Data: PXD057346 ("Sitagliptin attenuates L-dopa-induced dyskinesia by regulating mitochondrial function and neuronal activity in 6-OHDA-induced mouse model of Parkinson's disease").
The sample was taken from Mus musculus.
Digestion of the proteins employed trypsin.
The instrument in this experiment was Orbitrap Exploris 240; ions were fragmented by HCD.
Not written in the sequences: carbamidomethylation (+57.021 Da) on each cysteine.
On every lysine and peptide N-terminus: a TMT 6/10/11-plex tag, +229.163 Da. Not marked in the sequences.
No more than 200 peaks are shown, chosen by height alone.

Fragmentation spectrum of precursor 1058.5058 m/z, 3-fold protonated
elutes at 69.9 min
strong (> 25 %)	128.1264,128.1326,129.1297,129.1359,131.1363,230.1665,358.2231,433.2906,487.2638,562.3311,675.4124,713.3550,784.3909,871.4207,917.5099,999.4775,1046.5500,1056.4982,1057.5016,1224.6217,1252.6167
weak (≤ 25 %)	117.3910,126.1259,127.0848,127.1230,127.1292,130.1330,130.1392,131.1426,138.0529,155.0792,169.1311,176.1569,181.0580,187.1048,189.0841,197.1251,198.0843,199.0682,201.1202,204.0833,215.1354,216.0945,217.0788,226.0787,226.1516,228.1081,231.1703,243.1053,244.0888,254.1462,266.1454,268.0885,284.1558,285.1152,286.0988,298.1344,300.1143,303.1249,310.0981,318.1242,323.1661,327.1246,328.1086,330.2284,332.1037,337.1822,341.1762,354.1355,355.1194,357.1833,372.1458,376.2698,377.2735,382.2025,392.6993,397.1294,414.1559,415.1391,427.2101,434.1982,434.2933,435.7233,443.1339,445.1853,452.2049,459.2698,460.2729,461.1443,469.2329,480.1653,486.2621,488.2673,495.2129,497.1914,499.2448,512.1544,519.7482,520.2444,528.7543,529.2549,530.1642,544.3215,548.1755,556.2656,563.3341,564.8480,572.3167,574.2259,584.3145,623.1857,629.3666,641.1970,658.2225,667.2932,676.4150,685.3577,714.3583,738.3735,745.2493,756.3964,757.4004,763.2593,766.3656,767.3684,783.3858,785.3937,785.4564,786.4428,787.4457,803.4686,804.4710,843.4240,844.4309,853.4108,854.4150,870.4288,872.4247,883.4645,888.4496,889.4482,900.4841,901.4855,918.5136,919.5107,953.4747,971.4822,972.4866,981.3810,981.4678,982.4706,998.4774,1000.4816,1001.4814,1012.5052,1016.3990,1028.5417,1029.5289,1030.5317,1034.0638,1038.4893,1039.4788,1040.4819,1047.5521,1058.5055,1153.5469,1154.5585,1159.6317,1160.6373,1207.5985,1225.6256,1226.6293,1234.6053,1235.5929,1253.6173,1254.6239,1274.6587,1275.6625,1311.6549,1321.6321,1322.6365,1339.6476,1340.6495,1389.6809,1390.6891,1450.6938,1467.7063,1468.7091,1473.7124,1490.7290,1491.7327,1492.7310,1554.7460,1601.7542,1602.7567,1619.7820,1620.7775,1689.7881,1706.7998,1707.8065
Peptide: QEPEASQGPVSQSETDDIENQLEGK (prob. 0.99)
Molecular formula: C126[13C]8H215N33[15N]2O53; Precursor error: -14.4 ppm; Share of listed intensity explained: 89%; Backbone bonds with an ion: 24 of 24; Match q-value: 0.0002; Protein match: Death-inducer obliterator 1 (Dido1, Q8C9B9); Observed mass: 3172.496 Da; Order not fixed by the main ion series: none
Annotation:
126.1259 → reporter
127.0848 → int(GP-CO)
127.1230 → reporter
127.1292 → reporter
128.1264 → reporter
128.1326 → reporter
129.1297 → reporter
129.1359 → reporter
130.1330 → reporter
130.1392 → reporter
131.1363 → reporter
131.1426 → reporter
155.0792 → int(GP)
169.1311 → int(PV-CO)
187.1048 → int(VS)
189.0841 → int(SE-CO)
197.1251 → int(PV)
198.0843 → int(SQ-H2O)
199.0682 → int(SE-H2O)
216.0945 → int(SQ)
217.0788 → int(SE)
226.0787 → int(EN-H2O)
230.1665 → tag ion
231.1703 → tag ion isotope
243.1053 → int(NQ)
244.0888 → int(EN)
254.1462 → int(GPV)
266.1454 → int(PVS-H2O)
284.1558 → int(PVS)
285.1152 → int(SQS-H2O)
298.1344 → int(PEA)
300.1143 → int(SET-H2O)
303.1249 → int(SQS)
318.1242 → int(SET)
330.2284 → a1
332.1037 → int(TDD)
341.1762 → int(GPVS)
354.1355 → int(ENQ-H2O)
358.2231 → b1
372.1458 → int(ENQ)
376.2698 → y1
377.2735 → y1 isotope
382.2025 → int(QGPV)
433.2906 → y2
434.2933 → y2 isotope
445.1853 → int(TDDI)
459.2698 → a2
460.2729 → a2 isotope
461.1443 → int(ETDD)
487.2638 → b2
488.2673 → b2 isotope
499.2448 → int(PVSQS)
544.3215 → y3-H2O
562.3311 → y3
563.3341 → y3 isotope
584.3145 → b3
675.4124 → y4
676.4150 → y4 isotope
685.3577 → a4
713.3550 → b4
714.3583 → b4 isotope
756.3964 → a5
757.4004 → a5 isotope
784.3909 → b5
785.3937 → b5 isotope
785.4564 → y5-H2O
786.4428 → y5-NH3
787.4457 → y5-NH3 isotope
803.4686 → y5
804.4710 → y5 isotope
843.4240 → a6
844.4309 → a6 isotope
853.4108 → b6-H2O
854.4150 → b6-H2O isotope
871.4207 → b6
872.4247 → b6 isotope
900.4841 → y6-NH3
901.4855 → y6-NH3 isotope
917.5099 → y6
918.5136 → y6 isotope
919.5107 → y6 2nd isotope
971.4822 → a7
972.4866 → a7 isotope
981.4678 → b7-H2O
982.4706 → b7-H2O isotope
999.4775 → b7
1000.4816 → b7 isotope
1001.4814 → b7 2nd isotope
1028.5417 → y7-H2O
1029.5289 → y7-NH3
1030.5317 → y7-NH3 isotope
1038.4893 → b8-H2O
1039.4788 → b8-NH3
1040.4819 → b8-NH3 isotope
1046.5500 → y7
1047.5521 → y7 isotope
1056.4982 → b8
1057.5016 → b8 isotope
1058.5055 → prec+++
1153.5469 → b9
1154.5585 → b9 isotope
1159.6317 → y8
1160.6373 → y8 isotope
1224.6217 → a10
1225.6256 → a10 isotope
1226.6293 → a10 2nd isotope
1234.6053 → b10-H2O
1235.5929 → b10-NH3
1252.6167 → b10
1253.6173 → b10 isotope
1254.6239 → b10 2nd isotope
1274.6587 → y9
1275.6625 → y9 isotope
1311.6549 → a11
1321.6321 → b11-H2O
1322.6365 → b11-H2O isotope
1339.6476 → b11
1340.6495 → b11 isotope
1389.6809 → y10
1390.6891 → y10 isotope
1467.7063 → b12
1468.7091 → b12 isotope
1473.7124 → y11-NH3
1490.7290 → y11
1491.7327 → y11 isotope
1492.7310 → y11 2nd isotope
1554.7460 → b13
1601.7542 → y12-H2O
1602.7567 → y12-NH3
1619.7820 → y12
1620.7775 → y12 isotope
1689.7881 → y13-NH3
1706.7998 → y13
1707.8065 → y13 isotope